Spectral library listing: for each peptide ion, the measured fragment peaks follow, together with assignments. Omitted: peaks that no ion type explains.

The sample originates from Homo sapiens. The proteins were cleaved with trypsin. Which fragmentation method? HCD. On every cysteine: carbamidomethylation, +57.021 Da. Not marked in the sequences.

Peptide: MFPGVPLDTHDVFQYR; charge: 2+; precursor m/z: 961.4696
136.076 38 imm(Y)
155.081 308 int PG
175.119 69 y1
183.149 39 int PL-CO
211.143 24 int PL
251.121 189 a2
254.149 277 int PGV
279.114 89 b2
302.150 29 int FPG
326.172 46 int PLD
338.182 30 y2
351.204 29 int PGVP
401.217 27 int FPGV
405.194 13 a4
427.218 26 int PLDT
433.189 96 b4
466.240 36 y3
504.266 60 a5
532.258 64 b5
579.314 36 int PGVPLD
590.770 35 y9^2
591.275 46 y9^2+i
613.308 79 y4
647.313 43 y10^2
686.831 32 y11-H2O^2
695.840 586 y11^2
712.376 169 y5
745.377 49 y12^2
745.875 58 y12^2+i
813.905 35 y14-NH3^2
822.410 327 y14^2
827.404 113 y6
964.456 118 y7
1065.510 250 y8
1180.533 138 y9
1293.614 67 y10
1372.664 33 y11-H2O
1373.651 49 y11-NH3
1390.673 999 y11
1472.702 34 y12-NH3
1546.763 48 y13
1547.777 54 y13+i
1643.815 120 y14
Chance of being right: 99%

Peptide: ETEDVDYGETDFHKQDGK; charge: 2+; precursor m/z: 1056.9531
129.102 210 y1-H2O
203.102 243 a2
204.133 227 y2
213.086 444 b2-H2O
231.097 420 b2
245.075 355 int ED
266.161 115 int HK
319.160 507 y3
330.129 228 int DVD
342.128 602 b3-H2O
346.123 240 int TED
429.205 144 y4-H2O
430.192 313 y4-NH3
447.220 416 y4
457.156 802 b4-H2O
475.167 392 b4
529.757 132 y9-NH3^2
546.239 208 a5
574.235 295 b5
575.311 483 y5
689.261 316 b6
694.367 124 y6-H2O
712.371 583 y6
770.343 253 y13^2
859.438 512 y7
1075.523 348 y9
1261.582 999 y11
1539.671 591 y13
Chance of being right: 99%

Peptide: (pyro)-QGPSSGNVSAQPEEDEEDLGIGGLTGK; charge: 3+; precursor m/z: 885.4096
101.071 257 imm(Q)
102.055 362 imm(E)
129.102 355 y1-H2O
130.086 88 y1-NH3
147.113 128 y1
187.108 75 y2-NH3
201.124 268 y4-NH3^2
204.135 323 y2
228.134 98 int GIG
266.113 272 b3
305.182 431 y3
325.150 214 a4
335.134 209 b4-H2O
353.145 114 b4
356.145 240 int PEE
422.167 211 b5-H2O
471.172 320 int PEED
475.288 111 y5
532.310 785 y6
611.242 319 b7
645.393 256 y7
702.415 902 y8
710.312 999 b8
815.498 294 y9
829.892 278 y16^2
930.523 132 y10
1041.556 194 y11-H2O
1059.565 94 y11
1188.607 104 y12
1658.774 238 y16
Chance of being right: 99%

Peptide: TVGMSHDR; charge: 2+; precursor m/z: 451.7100
173.128 852 a2
175.119 145 y1
201.123 193 b2
258.145 35 b3
290.147 28 y2
351.652 66 y6^2
514.236 147 y4
645.284 40 y5
685.273 35 y6-NH3
702.296 999 y6
Chance of being right: 99%